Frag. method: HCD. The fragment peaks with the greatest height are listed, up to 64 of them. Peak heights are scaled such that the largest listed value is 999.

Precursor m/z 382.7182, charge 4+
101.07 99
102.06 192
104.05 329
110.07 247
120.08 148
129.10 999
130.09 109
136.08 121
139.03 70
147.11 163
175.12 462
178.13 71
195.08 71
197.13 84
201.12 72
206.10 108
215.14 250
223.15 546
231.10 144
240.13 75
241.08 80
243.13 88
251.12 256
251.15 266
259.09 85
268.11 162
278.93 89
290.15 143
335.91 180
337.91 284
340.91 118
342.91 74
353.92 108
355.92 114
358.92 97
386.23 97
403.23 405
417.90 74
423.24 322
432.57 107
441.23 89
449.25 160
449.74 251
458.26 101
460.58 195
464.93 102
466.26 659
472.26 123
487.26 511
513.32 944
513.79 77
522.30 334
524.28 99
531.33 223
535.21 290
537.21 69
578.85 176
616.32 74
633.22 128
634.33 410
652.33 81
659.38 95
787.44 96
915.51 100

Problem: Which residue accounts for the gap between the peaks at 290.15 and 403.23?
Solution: With a residue mass of 113.08, leucine or isoleucine (L/I) matches the gap of 113.08.

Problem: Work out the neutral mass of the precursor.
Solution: In daltons, 1526.844, from (m/z − 1.00728) × 4.

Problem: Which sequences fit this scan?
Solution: LEELKQQQKLDR - 99%

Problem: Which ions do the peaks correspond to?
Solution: y1 = 175.12, y2 = 290.15, y3 = 403.23, y4 = 531.33, y5 = 659.38, y6 = 787.44, y7 = 915.51, y7(2+) = 458.26, y8(2+) = 522.30, y9(2+) = 578.85, y9(3+) = 386.23, y11(3+) = 472.26, b2 = 243.13, y4-18 = 513.32, y7-18(2+) = 449.25, y7-17(2+) = 449.74, y8-17(2+) = 513.79, a2 = 215.14, immonium Q = 101.07, immonium E = 102.06

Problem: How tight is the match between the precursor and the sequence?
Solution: The mass error is +1.3 ppm, as the calculated m/z is 382.7177.

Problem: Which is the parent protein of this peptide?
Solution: Guanine nucleotide-binding protein-like 3 (GNL3, Q9BVP2), residues 71 to 82.

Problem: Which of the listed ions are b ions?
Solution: b2.

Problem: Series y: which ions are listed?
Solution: y1, y2, y3, y4, y5, y6, y7, y8, y9 and y11.